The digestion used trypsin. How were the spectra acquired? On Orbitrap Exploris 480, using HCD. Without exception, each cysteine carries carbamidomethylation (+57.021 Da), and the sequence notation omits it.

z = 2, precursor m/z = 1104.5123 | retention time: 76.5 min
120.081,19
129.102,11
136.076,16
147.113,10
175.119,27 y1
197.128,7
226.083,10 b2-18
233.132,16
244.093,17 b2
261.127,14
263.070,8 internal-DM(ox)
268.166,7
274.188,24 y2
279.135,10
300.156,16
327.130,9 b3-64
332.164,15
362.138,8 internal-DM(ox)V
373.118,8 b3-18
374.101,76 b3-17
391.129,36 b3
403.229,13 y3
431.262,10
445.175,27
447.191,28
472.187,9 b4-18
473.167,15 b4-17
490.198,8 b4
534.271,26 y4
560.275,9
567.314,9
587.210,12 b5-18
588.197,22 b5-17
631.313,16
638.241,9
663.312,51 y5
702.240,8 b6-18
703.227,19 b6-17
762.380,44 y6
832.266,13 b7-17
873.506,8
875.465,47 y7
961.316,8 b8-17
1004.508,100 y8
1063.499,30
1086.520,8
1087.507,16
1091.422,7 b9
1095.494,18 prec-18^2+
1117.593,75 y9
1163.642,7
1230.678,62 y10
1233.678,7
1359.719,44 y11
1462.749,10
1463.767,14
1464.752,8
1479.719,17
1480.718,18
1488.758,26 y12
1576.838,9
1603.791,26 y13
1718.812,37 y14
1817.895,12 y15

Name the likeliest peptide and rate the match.
1. QDM(ox)VDDEELIELVEMEVR, probability 90%
Looks chimeric with: M(ox)LADLAINDAAAFTELVNVAK [z=2] - 147.113: y1, 261.127: b2, 332.164: b3, 431.262: y4, 447.191: b4, 560.275: b5, 631.313: b6, 873.506: y8, 1233.678: y12, 1462.749: y14